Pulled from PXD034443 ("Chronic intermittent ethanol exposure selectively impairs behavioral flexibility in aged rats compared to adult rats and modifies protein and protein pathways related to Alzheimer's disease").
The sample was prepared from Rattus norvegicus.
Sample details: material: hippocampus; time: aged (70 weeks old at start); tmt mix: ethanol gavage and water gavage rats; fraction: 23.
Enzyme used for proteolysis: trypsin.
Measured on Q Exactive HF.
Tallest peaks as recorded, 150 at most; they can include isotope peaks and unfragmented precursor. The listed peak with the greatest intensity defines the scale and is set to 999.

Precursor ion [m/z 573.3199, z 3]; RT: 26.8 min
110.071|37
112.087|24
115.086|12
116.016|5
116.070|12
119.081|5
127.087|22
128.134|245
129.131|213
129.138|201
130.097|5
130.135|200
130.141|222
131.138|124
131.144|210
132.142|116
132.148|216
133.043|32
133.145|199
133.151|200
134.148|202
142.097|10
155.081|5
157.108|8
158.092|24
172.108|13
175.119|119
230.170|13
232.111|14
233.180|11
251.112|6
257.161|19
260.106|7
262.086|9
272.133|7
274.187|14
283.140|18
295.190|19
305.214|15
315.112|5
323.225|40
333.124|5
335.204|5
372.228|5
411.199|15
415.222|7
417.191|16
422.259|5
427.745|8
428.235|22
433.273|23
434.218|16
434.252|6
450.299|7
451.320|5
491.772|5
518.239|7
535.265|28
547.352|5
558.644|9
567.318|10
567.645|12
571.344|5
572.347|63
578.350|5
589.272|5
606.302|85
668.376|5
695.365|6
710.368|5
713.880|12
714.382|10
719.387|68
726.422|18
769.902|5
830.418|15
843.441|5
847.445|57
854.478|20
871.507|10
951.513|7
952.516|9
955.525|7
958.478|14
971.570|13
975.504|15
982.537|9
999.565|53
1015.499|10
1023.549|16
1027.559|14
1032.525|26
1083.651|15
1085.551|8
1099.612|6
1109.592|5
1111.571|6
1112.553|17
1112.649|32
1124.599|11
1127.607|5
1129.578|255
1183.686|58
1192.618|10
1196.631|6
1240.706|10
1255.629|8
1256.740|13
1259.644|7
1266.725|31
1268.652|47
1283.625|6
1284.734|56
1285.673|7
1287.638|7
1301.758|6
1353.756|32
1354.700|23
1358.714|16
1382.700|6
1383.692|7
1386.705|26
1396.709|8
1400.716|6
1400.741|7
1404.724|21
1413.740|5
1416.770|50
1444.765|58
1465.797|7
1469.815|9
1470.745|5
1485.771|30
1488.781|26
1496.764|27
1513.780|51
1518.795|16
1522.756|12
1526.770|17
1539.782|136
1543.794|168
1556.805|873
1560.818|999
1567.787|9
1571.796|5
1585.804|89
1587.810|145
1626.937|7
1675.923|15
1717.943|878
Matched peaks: immonium R-NH3 = 112.087, reporter ion = 128.134, reporter ion = 129.131, reporter ion = 129.138, reporter ion = 130.135, reporter ion = 130.141, reporter ion = 131.138, reporter ion = 131.144, reporter ion = 132.142, reporter ion = 132.148, immonium C(cam) = 133.043, reporter ion = 133.145, reporter ion = 133.151, reporter ion = 134.148, y1-H2O = 157.108, y1-NH3 = 158.092, y1 = 175.119, y2-NH3 = 257.161, y2 = 274.187, int(PGQ) = 283.140, b2++ = 295.190, cleaved tag = 305.214, int(ATC[Carbamidomethyl]-H2O) = 315.112, int(ATC[Carbamidomethyl]) = 333.124, b3-NH3++ = 335.204, b4++ = 372.228, int(PGQQ) = 411.199, y7-H2O++ = 415.222, y3-NH3 = 417.191, b5-NH3++ = 427.745, b1 = 433.273, y3 = 434.218, b6-NH3++ = 491.772, y4-NH3 = 518.239, y4 = 535.265, precursor-H2O+++ = 567.318, precursor-NH3+++ = 567.645, y5-NH3 = 589.272, y5 = 606.302, b10-H2O++ = 713.880, b10-H2O++ M+1 = 714.382, y6 = 719.387, b4-NH3 = 726.422, y7-NH3 = 830.418, y7 = 847.445, b5-NH3 = 854.478, b5 = 871.507, y8-NH3 = 958.478, a6 = 971.570, y8 = 975.504, b6-NH3 = 982.537, b6 = 999.565, y9-NH3 = 1015.499, y9 = 1032.525, y10-H2O = 1111.571, y10-NH3 = 1112.553, b7 = 1112.649, y10 = 1129.578, b8 = 1183.686, a9 = 1256.740, b9-H2O = 1266.725, y11-NH3 = 1268.652, b9 = 1284.734, y11 = 1285.673, a10 = 1416.770, b10 = 1444.765, precursor = 1717.943
Top hit: [TMTpro]-QRPGQQIATC[Carbamidomethyl]VR 0.99
PTMs: a TMTpro tag on the N-terminus and carbamidomethylation on C10; Elemental formula: C65[13C]7H125N23[15N]2O21S; Intensity explained: 59%; Cleavages seen: 11 of 11; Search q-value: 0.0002